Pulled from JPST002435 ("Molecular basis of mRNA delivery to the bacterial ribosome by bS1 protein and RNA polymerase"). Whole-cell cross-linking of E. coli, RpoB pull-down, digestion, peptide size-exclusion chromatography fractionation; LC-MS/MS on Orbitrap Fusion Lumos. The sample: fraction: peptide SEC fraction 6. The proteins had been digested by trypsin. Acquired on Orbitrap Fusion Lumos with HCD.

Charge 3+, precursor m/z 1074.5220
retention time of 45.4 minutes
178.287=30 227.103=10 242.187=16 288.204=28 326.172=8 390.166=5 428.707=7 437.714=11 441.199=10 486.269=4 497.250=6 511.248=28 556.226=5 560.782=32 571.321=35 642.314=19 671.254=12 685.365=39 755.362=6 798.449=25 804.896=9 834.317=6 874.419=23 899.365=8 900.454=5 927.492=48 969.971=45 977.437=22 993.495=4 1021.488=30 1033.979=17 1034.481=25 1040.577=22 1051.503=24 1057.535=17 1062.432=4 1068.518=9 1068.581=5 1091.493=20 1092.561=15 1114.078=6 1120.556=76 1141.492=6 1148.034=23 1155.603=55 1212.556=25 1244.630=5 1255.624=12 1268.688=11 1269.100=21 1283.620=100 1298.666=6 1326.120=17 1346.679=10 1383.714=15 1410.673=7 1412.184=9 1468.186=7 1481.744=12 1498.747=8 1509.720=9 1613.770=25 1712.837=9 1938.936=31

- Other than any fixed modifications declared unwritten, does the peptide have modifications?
  None.

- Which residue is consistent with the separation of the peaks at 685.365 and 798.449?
  Here the gap is 113.084, a match for leucine or isoleucine (L/I) with its residue mass of 113.084.

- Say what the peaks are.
  227.103 int PE, 288.204 y2, 326.172 int PEV, 390.166 int YPE, 428.707 b8-H2O^2, 437.714 b8^2, 441.199 int PEVD, 511.248 b9^2, 556.226 int PEVDD, 560.782 b10^2, 571.321 y5, 642.314 b11^2, 671.254 int PEVDDD, 685.365 y6, 755.362 b13^2, 798.449 y7, 804.896 b14^2, 874.419 b8, 927.492 y8, 969.971 y17^2, 977.437 b17^2, 993.495 a9, 1021.488 b9, 1033.979 b18^2, 1034.481 b18^2 13C, 1040.577 y9, 1051.503 y18^2, 1068.518 precursor-H2O^3, 1091.493 b19^2, 1092.561 a10, 1120.556 b10, 1148.034 b20^2, 1155.603 y10, 1212.556 b21^2, 1255.624 a11, 1268.688 y11, 1269.100 b22^2, 1283.620 b11, 1326.120 b23^2, 1383.714 y12, 1498.747 y13, 1509.720 b13, 1613.770 y14, 1712.837 y15, 1938.936 y17

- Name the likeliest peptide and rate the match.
  RHTSFSSAFVYPEVDDDIDIEINPADLR, probability 99%